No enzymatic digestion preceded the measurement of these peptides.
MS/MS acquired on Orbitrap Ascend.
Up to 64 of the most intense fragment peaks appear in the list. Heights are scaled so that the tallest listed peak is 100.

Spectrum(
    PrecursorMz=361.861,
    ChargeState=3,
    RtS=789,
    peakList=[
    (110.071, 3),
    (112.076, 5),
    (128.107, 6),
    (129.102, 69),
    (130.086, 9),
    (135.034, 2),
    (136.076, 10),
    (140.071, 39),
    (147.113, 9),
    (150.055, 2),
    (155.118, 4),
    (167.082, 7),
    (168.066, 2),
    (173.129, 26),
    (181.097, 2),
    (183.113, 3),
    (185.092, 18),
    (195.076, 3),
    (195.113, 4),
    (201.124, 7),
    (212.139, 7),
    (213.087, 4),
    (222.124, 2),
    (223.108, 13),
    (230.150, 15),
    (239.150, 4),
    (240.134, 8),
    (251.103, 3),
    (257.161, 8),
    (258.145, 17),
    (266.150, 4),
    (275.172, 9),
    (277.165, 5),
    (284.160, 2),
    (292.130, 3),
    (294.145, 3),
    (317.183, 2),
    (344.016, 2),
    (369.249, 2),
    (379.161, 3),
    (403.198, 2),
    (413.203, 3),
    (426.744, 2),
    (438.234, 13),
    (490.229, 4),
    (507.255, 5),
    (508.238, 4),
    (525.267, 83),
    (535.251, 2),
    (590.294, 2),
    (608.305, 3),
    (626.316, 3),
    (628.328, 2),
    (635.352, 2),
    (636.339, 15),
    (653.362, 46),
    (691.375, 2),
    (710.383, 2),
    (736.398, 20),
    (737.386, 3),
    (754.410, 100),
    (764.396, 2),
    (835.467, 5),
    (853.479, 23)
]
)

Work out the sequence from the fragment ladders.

Precursor at m/z 361.861 and 3+, hence neutral mass 1082.561 Da.

y fragments, read from the C-terminus, starting with one water and one proton (19.018):
y1 147.113: +128.095 = K
y2 275.172: +128.059 = Q
y3 438.234: +163.062 = Y
y4 525.267: +87.033 = S
y5 653.362: +128.095 = K
y6 754.410: +101.048 = T
y7 853.479: +99.069 = V
MH+ exceeds the last y ion by 230.09, corresponding to perhaps E + T, or M + V (order unknown)

That gives [230.09 Da]VTKSYQK; these steps do not settle the rest.

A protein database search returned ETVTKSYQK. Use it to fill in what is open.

230.09: ET, 230.090 by calculation
Total: 1082.561 Da calculated, 1082.561 Da from the precursor.

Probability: 99%
Ion assignments: y1-18 at 129.102 | y1-17 at 130.086 | immonium Y at 136.076 | y1 at 147.113 | internal TV-28 at 173.129 | internal TV-18 at 183.113 | internal TV at 201.124 | internal TK-18 at 212.139 | b2-18 at 213.087 | internal SY-28 at 223.108 | internal TK at 230.150 | internal SY at 251.103 | y2-18 at 257.161 | y2-17 at 258.145 | y2 at 275.172 | internal YQ at 292.130 | internal TKS at 317.183 | internal SYQ at 379.161 | b4-18 at 413.203 | y3 at 438.234 | y4-18 at 507.255 | y4-17 at 508.238 | y4 at 525.267 | b6-18 at 628.328 | y5-18 at 635.352 | y5-17 at 636.339 | y5 at 653.362 | y6-18 at 736.398 | y6-17 at 737.386 | y6 at 754.410 | y7-18 at 835.467 | y7 at 853.479